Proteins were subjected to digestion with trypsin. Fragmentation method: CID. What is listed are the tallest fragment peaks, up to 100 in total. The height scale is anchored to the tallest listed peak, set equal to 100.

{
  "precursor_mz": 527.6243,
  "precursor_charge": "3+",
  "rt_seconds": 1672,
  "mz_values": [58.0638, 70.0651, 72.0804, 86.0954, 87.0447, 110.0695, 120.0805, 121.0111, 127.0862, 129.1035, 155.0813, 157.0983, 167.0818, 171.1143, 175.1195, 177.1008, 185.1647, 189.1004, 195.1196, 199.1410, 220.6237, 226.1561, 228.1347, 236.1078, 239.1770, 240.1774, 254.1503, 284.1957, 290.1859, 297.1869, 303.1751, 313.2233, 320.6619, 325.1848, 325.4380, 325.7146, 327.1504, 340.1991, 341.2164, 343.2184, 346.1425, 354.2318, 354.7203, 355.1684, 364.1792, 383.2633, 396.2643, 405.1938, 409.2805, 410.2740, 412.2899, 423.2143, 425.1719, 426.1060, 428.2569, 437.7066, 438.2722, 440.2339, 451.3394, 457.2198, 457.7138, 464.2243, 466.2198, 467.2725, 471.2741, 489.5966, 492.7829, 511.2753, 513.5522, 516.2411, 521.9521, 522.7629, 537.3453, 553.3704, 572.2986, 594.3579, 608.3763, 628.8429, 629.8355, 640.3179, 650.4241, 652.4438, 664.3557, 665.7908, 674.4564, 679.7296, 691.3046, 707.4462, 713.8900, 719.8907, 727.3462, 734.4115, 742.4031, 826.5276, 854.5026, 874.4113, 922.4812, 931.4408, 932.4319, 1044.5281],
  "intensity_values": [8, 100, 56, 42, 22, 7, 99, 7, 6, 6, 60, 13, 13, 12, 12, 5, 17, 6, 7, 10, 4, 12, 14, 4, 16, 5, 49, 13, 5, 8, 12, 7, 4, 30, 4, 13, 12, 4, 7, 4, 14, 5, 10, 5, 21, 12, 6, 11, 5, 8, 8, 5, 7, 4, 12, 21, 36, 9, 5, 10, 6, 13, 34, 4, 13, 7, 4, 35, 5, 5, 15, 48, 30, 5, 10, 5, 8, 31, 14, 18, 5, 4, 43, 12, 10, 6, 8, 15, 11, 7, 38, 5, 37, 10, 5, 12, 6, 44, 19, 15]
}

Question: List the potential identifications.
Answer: PGVALVLGFSEAHQR
Estimated probability: 99%
Runners-up: none

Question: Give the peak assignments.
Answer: 70.0651 = P immonium; 120.0805 = F immonium; 155.0813 = b2+; 72.0804 = V immonium; 254.1503 = b3+; 522.7629 = y9++; 931.4408 = y8+; 664.3557 = y12++; 86.0954 = L/I immonium; 727.3462 = y6+; 742.4031 = y14++; 438.2722 = b5+; 511.2753 = y4+; 466.2198 = y8++; 628.8429 = y11++; 537.3453 = b6+; 325.1848 = b4+; 437.7066 = y7++; 364.1792 = y6++; 640.3179 = y5+; 1044.5281 = y9+; 521.9521 = precursor-NH3+++; 707.4462 = b8+; 228.1347 = internal GVA; 157.0983 = internal GV; 284.1957 = internal VAL; 226.1561 = a3+; 175.1195 = y1+; 171.1143 = internal VA; 303.1751 = y2+; 874.4113 = y7+; 383.2633 = internal VALV; 713.8900 = y13++; 572.2986 = y10++; 457.2198 = y8-H2O++; 440.2339 = y3+; 410.2740 = a5+; 341.2164 = internal GVAL; 110.0695 = H immonium; 457.7138 = y8-NH3++; 129.1035 = internal GV-CO; 127.0862 = a2+; 854.5026 = b9+; 650.4241 = b7+; 355.1684 = y6-H2O++; 423.2143 = y3-NH3+; 220.6237 = y3++; 320.6619 = y5++

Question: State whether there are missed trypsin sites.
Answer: No.

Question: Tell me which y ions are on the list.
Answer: y1, y2, y3, y4, y5, y6, y7, y8, y9, y10, y11, y12, y13 and y14.

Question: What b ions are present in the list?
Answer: b2, b3, b4, b5, b6, b7, b8 and b9.

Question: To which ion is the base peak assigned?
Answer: m/z: 70.0651 | Ion: P immonium | Description: the immonium ion of proline